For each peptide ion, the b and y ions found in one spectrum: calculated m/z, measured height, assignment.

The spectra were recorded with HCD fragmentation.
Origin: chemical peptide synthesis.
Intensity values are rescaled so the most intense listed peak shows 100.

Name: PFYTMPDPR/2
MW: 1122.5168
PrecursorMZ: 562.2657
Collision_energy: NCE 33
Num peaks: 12
175.119 16 y1+
245.128 18 b2+
272.172 100 y2+
408.192 7 b3+
484.251 2 y4+
509.239 8 b4+
615.292 2 y5+
640.280 2 b5+
716.340 7 y6+
852.360 1 b7+
879.403 14 y7+
1026.471 6 y8+

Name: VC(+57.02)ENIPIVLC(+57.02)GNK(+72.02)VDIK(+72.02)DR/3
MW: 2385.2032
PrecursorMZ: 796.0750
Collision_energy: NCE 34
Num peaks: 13
175.119 42 y1+
290.146 15 y2+
490.262 42 y3+
509.282 3 y7++
566.304 2 y8++
603.346 56 y4+
718.373 100 y5+
817.441 88 y6+
885.975 2 y14++
1017.557 26 y7+
1064.059 3 y17++
1131.600 20 y8+
1188.622 74 y9+

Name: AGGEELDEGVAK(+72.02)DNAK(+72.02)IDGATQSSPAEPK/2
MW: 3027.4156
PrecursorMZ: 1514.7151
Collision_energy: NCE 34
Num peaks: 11
244.166 68 y2+
315.130 12 b4+
444.173 23 b5+
541.298 100 y5+
628.330 26 y6+
715.362 30 y7+
858.348 13 b9+
944.468 27 y9+
1072.527 49 y11+
1187.554 38 y12+
1300.638 14 y13+

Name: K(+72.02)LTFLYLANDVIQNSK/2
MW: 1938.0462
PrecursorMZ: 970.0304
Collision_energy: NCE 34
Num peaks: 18
147.113 19 y1+
234.145 15 y2+
314.207 82 b2+
348.188 36 y3+
415.255 100 b3+
476.246 48 y4+
562.324 16 b4+
589.330 53 y5+
675.408 8 b5+
688.399 24 y6+
803.426 19 y7+
917.469 27 y8+
988.506 57 y9+
1101.590 51 y10+
1264.653 55 y11+
1377.737 19 y12+
1524.806 11 y13+
1625.853 13 y14+

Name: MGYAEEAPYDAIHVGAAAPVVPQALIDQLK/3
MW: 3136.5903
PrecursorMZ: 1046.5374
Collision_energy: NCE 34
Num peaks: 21
147.113 11 y1+
189.069 23 b2+
260.197 12 y2+
352.133 60 b3+
388.255 16 y3+
423.170 11 b4+
503.282 32 y4+
513.303 5 y9++
552.212 3 b5+
616.366 16 y5+
729.451 18 y6+
752.292 4 b7+
800.488 21 y7+
928.546 5 y8+
1025.599 100 y9+
1124.667 10 y10+
1320.789 36 y12+
1391.826 9 y13+
1462.863 5 y14+
1590.921 14 y16+
1689.990 4 y17+

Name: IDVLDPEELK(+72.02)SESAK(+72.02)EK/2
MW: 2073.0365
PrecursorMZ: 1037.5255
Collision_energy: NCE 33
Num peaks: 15
147.113 14 y1+
229.118 62 b2+
328.187 65 b3+
476.271 20 y3+
547.309 16 y4+
556.298 8 b5+
634.341 23 y5+
759.880 14 y12++
763.383 11 y6+
850.415 55 y7+
1050.531 38 y8+
1163.615 21 y9+
1292.658 18 y10+
1518.753 100 y12+
1633.780 15 y13+

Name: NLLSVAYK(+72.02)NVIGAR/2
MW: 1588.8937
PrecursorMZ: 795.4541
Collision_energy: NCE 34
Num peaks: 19
175.119 17 y1+
228.134 45 b2+
246.156 3 y2+
303.178 21 y3+
341.218 30 b3+
416.262 11 y4+
428.250 6 b4+
496.780 1 y8++
515.330 4 y5+
598.356 2 b6+
629.373 18 y6+
761.419 2 b7+
829.489 25 y7+
992.552 56 y8+
1063.589 100 y9+
1162.658 35 y10+
1249.690 94 y11+
1344.752 2 b12+
1362.774 32 y12+

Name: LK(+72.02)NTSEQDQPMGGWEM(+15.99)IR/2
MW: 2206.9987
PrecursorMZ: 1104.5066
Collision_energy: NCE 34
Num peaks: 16
175.119 55 y1+
288.203 17 y2+
314.207 90 b2+
428.250 34 b3+
435.238 10 y3+
529.298 14 b4+
564.281 10 y4+
807.382 14 y6+
864.403 43 y7+
995.444 12 y8+
1092.496 100 y9+
1220.555 23 y10+
1335.582 20 y11+
1463.641 21 y12+
1592.683 9 y13+
1679.715 12 y14+

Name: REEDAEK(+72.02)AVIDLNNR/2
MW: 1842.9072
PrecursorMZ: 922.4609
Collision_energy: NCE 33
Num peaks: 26
175.119 20 y1+
286.151 3 b2+
289.162 4 y2+
415.194 8 b3+
501.230 4 b8++
516.289 100 y4+
530.221 69 b4+
550.765 3 b9++
631.316 7 y5+
730.300 11 b6+
744.400 6 y6+
843.468 3 y7+
930.416 7 b7+
1001.453 10 b8+
1100.522 15 b9+
1114.621 14 y9+
1213.606 14 b10+
1243.664 4 y10+
1314.701 50 y11+
1328.633 82 b11+
1429.728 8 y12+
1441.717 4 b12+
1555.760 7 b13+
1558.771 6 y13+
1669.803 11 b14+
1687.813 11 y14+

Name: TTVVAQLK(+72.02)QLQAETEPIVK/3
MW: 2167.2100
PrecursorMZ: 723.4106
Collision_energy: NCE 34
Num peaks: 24
147.113 16 y1+
203.103 28 b2+
246.181 22 y2+
302.171 27 b3+
401.239 16 b4+
456.318 100 y4+
457.271 4 b8++
472.277 8 b5+
564.319 5 y10++
585.361 12 y5+
600.335 9 b6+
677.390 4 b12++
686.408 26 y6+
713.419 19 b7+
815.451 35 y7+
886.488 66 y8+
913.535 6 b8+
1014.547 34 y9+
1041.594 5 b9+
1127.631 26 y10+
1154.678 3 b10+
1255.689 14 y11+
1455.805 6 y12+
1568.889 3 y13+

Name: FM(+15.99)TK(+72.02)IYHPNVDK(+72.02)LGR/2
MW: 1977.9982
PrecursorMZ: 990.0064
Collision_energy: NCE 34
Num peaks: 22
175.119 14 y1+
232.140 4 y2+
295.111 10 b2+
345.224 4 y3+
396.159 6 b3+
485.769 2 y8++
545.341 26 y4+
554.299 3 y9++
596.275 5 b4+
660.367 4 y5+
692.373 3 y11++
709.359 3 b5+
759.436 2 y6+
792.431 2 y12++
873.479 7 y7+
970.532 100 y8+
1009.481 3 b7+
1107.591 36 y9+
1270.654 41 y10+
1383.738 15 y11+
1583.854 4 y12+
1684.902 4 y13+

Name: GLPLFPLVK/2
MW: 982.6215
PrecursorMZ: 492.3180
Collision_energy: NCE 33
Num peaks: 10
147.113 26 y1+
171.113 13 b2+
246.181 19 y2+
268.166 3 b3+
359.265 3 y3+
407.265 81 y7++
456.318 88 y4+
603.386 100 y5+
716.471 57 y6+
813.523 40 y7+

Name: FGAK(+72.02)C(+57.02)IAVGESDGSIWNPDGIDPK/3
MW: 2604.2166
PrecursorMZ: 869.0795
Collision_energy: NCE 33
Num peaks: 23
147.113 17 y1+
205.097 11 b2+
244.166 100 y2+
276.134 5 b3+
359.193 19 y3+
371.193 3 y7++
472.277 2 y4+
476.250 16 b4+
488.750 2 b9++
521.254 1 y9++
529.298 29 y5+
741.378 89 y7+
749.365 1 b6+
855.421 37 y8+
976.492 42 b9+
1041.500 64 y9+
1154.584 8 y10+
1241.616 3 y11+
1298.638 4 y12+
1307.594 2 b12+
1364.615 3 b13+
1413.664 2 y13+
1500.697 2 y14+